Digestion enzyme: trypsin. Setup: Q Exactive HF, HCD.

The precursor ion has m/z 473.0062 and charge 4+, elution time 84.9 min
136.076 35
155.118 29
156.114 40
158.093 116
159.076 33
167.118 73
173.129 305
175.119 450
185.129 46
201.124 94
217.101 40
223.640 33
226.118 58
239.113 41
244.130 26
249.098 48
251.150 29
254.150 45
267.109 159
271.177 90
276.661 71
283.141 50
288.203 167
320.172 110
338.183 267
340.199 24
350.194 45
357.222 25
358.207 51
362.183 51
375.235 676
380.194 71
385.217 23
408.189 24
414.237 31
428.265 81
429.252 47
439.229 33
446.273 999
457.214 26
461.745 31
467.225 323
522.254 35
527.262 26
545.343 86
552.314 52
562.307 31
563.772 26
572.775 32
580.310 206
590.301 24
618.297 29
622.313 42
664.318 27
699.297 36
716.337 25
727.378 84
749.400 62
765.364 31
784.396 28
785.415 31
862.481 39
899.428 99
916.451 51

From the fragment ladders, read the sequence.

Since the precursor at m/z 473.0062 has charge 4+, its neutral mass is 1887.996 Da.

y-ion series, C-terminus onward, starting at 19.018 (water plus a proton):
y1 175.119: +156.101 = R
y2 288.203: +113.084 = L/I
y3 375.235: +87.032 = S
y4 446.273: +71.038 = A
y5 545.343: +99.070 = V
y7 749.400: +204.057 = perhaps G + M(+15.99) (order unknown)
y8 862.481: +113.081 = L/I
Remaining mass between the last y ion and MH+: 1026.52 = residues left unassigned

b series from the N-terminal end, starting value H+ (1.007):
b2 201.124: +200.117 = perhaps L/I + S, or T + V (order unknown)
b3 338.183: +137.059 = H
b4 467.225: +129.042 = E
b5 580.310: +113.085 = L/I
b6 727.378: +147.068 = F
b7 784.396: +57.018 = G
b8 899.428: +115.032 = D

Joining the ladders at b 899.428 and y 862.481: 128.10 = K

The steps fix <200.117>HELFGDKL<204.057>VASLR, where a mass stands for residues that they leave open. L is written for L/I.

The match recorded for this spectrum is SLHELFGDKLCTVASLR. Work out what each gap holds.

The gap of 200.117 is SL, calculated 200.116.
The gap of 204.057 is CT, calculated 204.057.
Its calculated mass is 1887.988 Da, and the precursor gives 1887.996.

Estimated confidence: confident
Interpreted peaks: 158.09 is y1-NH3; 159.08 is int AS; 173.13 is a2; 175.12 is y1; 201.12 is b2; 217.10 is int LC; 223.64 is y4(2+); 239.11 is int HE-CO; 244.13 is int DK; 249.10 is int HE-H2O; 251.15 is int LH; 267.11 is int HE; 271.18 is y2-NH3; 288.20 is y2; 320.17 is b3-H2O; 338.18 is b3; 357.22 is y3-H2O; 358.21 is y3-NH3; 362.18 is int LHE-H2O; 375.24 is y3; 380.19 is int LHE; 414.24 is int GDKL; 428.27 is y4-H2O; 439.23 is a4; 446.27 is y4; 467.23 is b4; 527.26 is int HELF; 545.34 is y5; 552.31 is a5; 580.31 is b5; 622.31 is b11(2+); 664.32 is b12-NH3(2+); 727.38 is b6; 749.40 is y7; 784.40 is b7; 862.48 is y8; 899.43 is b8